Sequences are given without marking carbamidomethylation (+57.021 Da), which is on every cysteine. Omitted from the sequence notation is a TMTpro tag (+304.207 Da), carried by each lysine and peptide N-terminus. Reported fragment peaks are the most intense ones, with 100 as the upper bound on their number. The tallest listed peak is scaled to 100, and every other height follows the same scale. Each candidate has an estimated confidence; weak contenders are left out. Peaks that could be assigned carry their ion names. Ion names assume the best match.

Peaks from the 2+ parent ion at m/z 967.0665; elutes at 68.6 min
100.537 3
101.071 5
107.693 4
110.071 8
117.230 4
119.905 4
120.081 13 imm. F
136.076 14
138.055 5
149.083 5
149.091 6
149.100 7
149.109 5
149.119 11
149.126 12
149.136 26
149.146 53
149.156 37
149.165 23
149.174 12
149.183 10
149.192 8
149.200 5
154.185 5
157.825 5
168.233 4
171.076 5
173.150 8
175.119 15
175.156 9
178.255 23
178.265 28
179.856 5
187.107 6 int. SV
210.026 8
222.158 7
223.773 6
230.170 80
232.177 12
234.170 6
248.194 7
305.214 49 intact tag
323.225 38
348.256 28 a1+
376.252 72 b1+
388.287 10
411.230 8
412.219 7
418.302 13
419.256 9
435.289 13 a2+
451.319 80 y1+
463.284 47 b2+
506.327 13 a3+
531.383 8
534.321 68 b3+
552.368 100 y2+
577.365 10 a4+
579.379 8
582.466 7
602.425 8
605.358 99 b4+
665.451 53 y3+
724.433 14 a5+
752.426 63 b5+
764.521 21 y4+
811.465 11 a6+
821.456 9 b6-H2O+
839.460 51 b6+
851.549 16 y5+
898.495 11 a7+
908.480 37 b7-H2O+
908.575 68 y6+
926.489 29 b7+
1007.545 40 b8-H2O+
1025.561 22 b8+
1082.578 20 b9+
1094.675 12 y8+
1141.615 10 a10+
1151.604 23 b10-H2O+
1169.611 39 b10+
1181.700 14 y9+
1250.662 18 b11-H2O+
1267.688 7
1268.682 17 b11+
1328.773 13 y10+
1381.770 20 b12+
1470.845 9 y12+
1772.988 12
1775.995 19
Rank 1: ASAAFSSVGSVITK
Match confidence: 99%
Also possible: none
Mods: only the fixed ones
Theoretical neutral mass: 1932.1177 Da
Precursor error: +0.4 ppm
Cleavages seen: 13 of 13
Protein: Tumor protein D52 (Tpd52, Q62393)
Location: 149-162
Neutral mass: 1932.118 Da

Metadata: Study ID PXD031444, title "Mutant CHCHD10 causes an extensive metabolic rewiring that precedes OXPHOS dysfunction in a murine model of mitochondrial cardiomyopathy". Sample: Mus musculus. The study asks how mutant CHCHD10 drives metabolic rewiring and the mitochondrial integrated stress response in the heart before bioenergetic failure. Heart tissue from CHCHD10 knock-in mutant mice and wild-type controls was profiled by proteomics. Conditions of this sample: material: heart. Protease for the digest: trypsin. Instrument used: Orbitrap Fusion Lumos. Fragmentation used: HCD.